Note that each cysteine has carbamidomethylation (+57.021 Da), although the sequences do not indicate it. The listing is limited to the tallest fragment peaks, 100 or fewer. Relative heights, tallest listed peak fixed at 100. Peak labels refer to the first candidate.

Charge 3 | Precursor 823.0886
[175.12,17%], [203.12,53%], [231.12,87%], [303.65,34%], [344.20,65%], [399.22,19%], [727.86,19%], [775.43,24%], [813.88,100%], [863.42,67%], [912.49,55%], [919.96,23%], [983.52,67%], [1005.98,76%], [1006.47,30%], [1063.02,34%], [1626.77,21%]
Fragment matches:
* 813.88 = y16++
* 231.12 = b2+
* 1005.98 = y20++
* 863.42 = y17++
* 983.52 = y9+
* 344.20 = b3+
* 912.49 = y8+
* 203.12 = a2+
* 775.43 = y7+
* 919.96 = y18++
* 1626.77 = y16+
* 399.22 = int LIGD
* 727.86 = y14++
* 175.12 = y1+
Top candidate: MVLIGDIVGDDADAVAHATSEVIR (confidence 0.90)
Calculated monoisotopic mass: 2466.2424 Da
Cleavages seen: 11 of 23
Observed mass: 2466.244 Da
Order taken from the database: M1-V2, G5-D6, G9-D10, D11-V15, A18-I23

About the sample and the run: Taxonomy: Burkholderia sp. H5.7(2011). Recorded for this sample: strain: SRS-46; genome: SAMN08567954; material: cells; treatment: untreated (no uranium); dose: 0 µM uranium; time: 1 day; medium: 4 M medium with 0.04% yeast extract. enzyme=trypsin. Instrument: Q Exactive.